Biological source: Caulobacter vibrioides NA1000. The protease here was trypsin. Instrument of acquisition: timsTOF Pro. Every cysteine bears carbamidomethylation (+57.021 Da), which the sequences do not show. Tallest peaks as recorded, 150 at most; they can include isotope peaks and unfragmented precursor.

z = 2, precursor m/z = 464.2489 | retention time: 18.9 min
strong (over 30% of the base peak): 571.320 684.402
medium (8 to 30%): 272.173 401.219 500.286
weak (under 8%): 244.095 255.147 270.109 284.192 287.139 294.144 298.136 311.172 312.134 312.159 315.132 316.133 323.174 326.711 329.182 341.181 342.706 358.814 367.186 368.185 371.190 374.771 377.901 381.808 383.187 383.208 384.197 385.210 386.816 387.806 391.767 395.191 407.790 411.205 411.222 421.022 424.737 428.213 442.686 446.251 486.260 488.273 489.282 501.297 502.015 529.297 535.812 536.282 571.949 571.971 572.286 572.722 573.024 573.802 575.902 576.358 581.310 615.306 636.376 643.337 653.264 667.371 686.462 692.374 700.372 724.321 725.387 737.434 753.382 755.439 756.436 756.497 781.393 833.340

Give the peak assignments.
| m/z | ion |
|---|---|
| 244.095 | b(3) |
| 255.147 | y(2)-NH3 |
| 272.173 | y(2) |
| 342.706 | y(6)^2+ |
| 383.208 | y(3)-H2O |
| 401.219 | y(3) |
| 428.213 | b(5) |
| 500.286 | y(4) |
| 571.320 | y(5) |
| 667.371 | y(6)-NH3 |
| 684.402 | y(6) |
| 725.387 | a(8) |
| 737.434 | y(7)-H2O |
| 753.382 | b(8) |
| 755.439 | y(7) |

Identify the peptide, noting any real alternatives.
GDALAVEPR, probability 99%